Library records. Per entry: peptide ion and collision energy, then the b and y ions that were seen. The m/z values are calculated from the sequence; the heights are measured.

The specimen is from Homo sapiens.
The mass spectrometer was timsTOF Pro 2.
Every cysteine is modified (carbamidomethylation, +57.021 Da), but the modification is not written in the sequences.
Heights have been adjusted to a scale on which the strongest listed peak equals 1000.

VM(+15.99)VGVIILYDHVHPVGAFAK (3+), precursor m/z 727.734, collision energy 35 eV
- 346.180	367 b3
- 365.218	487 y3
- 493.277	1000 y5
- 502.269	100 b5
- 531.796	660 y10++
- 615.353	527 b6
- 689.398	433 y7
- 727.383	640 y13++
- 783.925	487 y14++
- 826.457	260 y8
- 840.467	533 y15++
- 918.512	573 y17++
- 968.046	453 y18++
- 1062.584	433 y10

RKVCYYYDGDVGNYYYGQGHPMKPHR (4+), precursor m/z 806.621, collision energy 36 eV
- 384.272	344 b3
- 409.231	294 y3
- 517.250	700 b7++
- 544.302	656 b4
- 572.793	681 y10++
- 654.325	556 y11++
- 660.788	525 b10++
- 668.366	700 y5
- 707.366	612 b5
- 710.322	569 b11++
- 735.857	431 y12++
- 765.419	931 y6
- 870.429	737 b6
- 874.410	494 y14++
- 877.386	594 b14++
- 902.920	1000 y15++
- 952.455	556 y16++
- 959.499	375 y8
- 1033.492	562 b7
- 1038.479	538 y18++
- 1040.449	188 b16++
- 1087.558	250 y9
- 1095.992	850 y19++
- 1144.579	269 y10
- 1148.519	500 b8
- 1177.524	981 y20++
- 1205.541	306 b9
- 1259.056	631 y21++
- 1320.568	387 b10

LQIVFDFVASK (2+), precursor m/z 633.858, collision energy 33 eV
- 234.145	430 y2
- 242.150	378 b2
- 355.234	387 b3
- 404.250	248 y4
- 454.302	378 b4
- 551.319	300 y5
- 666.346	383 y6
- 716.398	161 b6
- 813.414	617 y7
- 863.466	239 b7
- 912.483	1000 y8
- 1025.567	917 y9
- 1033.572	461 b9
- 1120.604	96 b10

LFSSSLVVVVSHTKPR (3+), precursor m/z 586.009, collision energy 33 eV
- 261.160	316 b2
- 348.192	458 b3
- 400.267	277 y3
- 462.275	305 y8++
- 501.314	202 y4
- 511.809	376 y9++
- 522.256	287 b5
- 561.343	536 y10++
- 617.885	482 y11++
- 638.373	390 y5
- 661.401	273 y12++
- 704.917	472 y13++
- 725.405	195 y6
- 748.433	603 y14++
- 821.967	553 y15++
- 824.474	479 y7
- 833.477	241 b8
- 923.542	1000 y8
- 1022.611	776 y9
- 1121.679	606 y10
- 1234.763	195 y11
- 1321.795	99 y12
- 1408.827	181 y13

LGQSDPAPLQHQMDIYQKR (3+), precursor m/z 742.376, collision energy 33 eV
- 299.171	383 b3
- 386.203	337 b4
- 431.272	449 y3
- 501.230	367 b5
- 572.791	617 b11++
- 594.336	306 y4
- 609.806	275 y9++
- 636.820	469 b12++
- 669.320	286 b7
- 673.835	444 y10++
- 707.420	281 y5
- 730.377	230 y11++
- 778.904	301 y12++
- 814.422	255 y13++
- 822.447	255 y6
- 862.949	1000 y14++
- 920.462	796 y15++
- 963.978	521 y16++
- 1028.007	459 y17++
- 1056.518	663 y18++
- 1081.546	204 y8

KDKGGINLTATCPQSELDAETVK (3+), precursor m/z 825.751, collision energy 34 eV
- 347.229	758 y3
- 372.224	83 b3
- 413.743	892 b8++
- 464.267	675 b9++
- 547.309	533 y5
- 608.806	533 y11++
- 630.324	1000 b12++
- 713.394	242 b7
- 739.346	808 y13++
- 774.864	725 y14++
- 775.420	233 y7
- 786.396	550 b15++
- 825.388	967 y15++
- 826.478	708 b8
- 850.917	692 b16++
- 881.930	958 y16++
- 904.462	483 y8
- 907.459	817 b17++
- 927.526	342 b9
- 991.494	517 y9
- 998.563	575 b10
- 1000.491	750 b19++
- 1024.004	283 y19++
- 1099.611	450 b11
- 1119.553	425 y10
- 1216.606	683 y11
- 1259.641	392 b12
- 1376.636	275 y12
- 1649.769	708 y15

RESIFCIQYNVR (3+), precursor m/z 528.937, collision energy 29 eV
- 274.187	75 y2
- 388.230	230 y3
- 397.187	71 b6++
- 486.267	373 b4
- 551.294	922 y4
- 633.336	796 b5
- 679.352	1000 y5
- 792.436	417 y6
- 793.366	976 b6
- 906.450	325 b7
- 952.467	190 y7
- 1034.509	200 b8
- 1099.535	214 y8

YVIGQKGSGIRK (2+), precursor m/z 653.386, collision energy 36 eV
- 263.139	1000 b2
- 617.373	721 y6
- 745.468	586 y7
- 746.420	423 b7
- 833.452	721 b8
- 873.526	548 y8
- 930.548	664 y9
- 1043.632	577 y10

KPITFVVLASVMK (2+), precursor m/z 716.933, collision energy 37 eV
- 339.239	147 b3
- 377.222	521 y3
- 440.287	650 b4
- 464.254	497 y4
- 535.291	356 y5
- 587.355	386 b5
- 648.375	613 y6
- 686.424	110 b6
- 747.443	472 y7
- 785.492	1000 b7
- 846.512	479 y8
- 969.613	411 b9
- 993.580	110 y9
- 1056.645	448 b10
- 1094.628	626 y10
- 1155.714	442 b11
- 1207.712	454 y11
- 1304.765	337 y12

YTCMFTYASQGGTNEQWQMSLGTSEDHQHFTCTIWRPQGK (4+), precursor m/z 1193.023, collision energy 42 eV
- 703.258	95 b5
- 804.305	788 b6
- 967.369	460 b7
- 1038.406	431 b8
- 1114.519	562 y18++
- 1143.029	1000 y19++
- 1246.636	73 y10
- 1253.497	511 b10
- 1310.518	438 b11